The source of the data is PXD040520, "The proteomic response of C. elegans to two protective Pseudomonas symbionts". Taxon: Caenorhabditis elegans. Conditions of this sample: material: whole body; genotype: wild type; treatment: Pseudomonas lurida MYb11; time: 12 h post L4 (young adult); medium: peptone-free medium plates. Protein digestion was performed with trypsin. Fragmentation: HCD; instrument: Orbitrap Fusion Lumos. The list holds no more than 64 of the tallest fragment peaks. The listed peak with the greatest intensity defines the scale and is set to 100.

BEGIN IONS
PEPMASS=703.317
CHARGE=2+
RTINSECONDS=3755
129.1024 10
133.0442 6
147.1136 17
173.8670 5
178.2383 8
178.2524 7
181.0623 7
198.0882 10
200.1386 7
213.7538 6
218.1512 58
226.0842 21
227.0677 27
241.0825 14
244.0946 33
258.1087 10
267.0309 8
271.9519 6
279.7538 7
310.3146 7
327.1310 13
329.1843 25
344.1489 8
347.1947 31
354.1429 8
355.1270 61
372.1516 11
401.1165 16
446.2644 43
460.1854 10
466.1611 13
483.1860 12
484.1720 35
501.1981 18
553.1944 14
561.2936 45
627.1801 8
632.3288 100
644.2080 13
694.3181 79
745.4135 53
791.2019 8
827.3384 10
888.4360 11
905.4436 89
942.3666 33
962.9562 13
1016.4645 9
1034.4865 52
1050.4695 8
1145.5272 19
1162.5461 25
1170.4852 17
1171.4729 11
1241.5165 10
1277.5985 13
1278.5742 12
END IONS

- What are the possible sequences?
  QDQEC[Carbamidomethyl]LADVEAK (0.99)

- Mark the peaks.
  129.1024 y1-H2O
133.0442 imm. C(cam)
147.1136 y1
200.1386 y2-H2O
218.1512 y2
226.0842 b2-H2O
227.0677 b2-NH3
244.0946 b2
258.1087 QE internal
329.1843 y3-H2O
344.1489 DVE internal
347.1947 y3
354.1429 b3-H2O
355.1270 b3-NH3
372.1516 b3
446.2644 y4
460.1854 C[Carbamidomethyl]LAD internal
483.1860 b4-H2O
484.1720 b4-NH3
501.1981 b4
561.2936 y5
632.3288 y6
644.2080 b5-NH3
694.3181 p-H2O²⁺
745.4135 y7
827.3384 b7-H2O
905.4436 y8
942.3666 b8-H2O
1034.4865 y9
1145.5272 y10-NH3
1162.5461 y10
1170.4852 b10-H2O
1171.4729 b10-NH3
1241.5165 b11-H2O

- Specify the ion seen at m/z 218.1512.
  m/z 218.1512 = y2; the last 2 residues (AK), charge 1+.

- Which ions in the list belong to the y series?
  y1, y2, y3, y4, y5, y6, y7, y8, y9 and y10.

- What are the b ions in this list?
  b2, b3 and b4.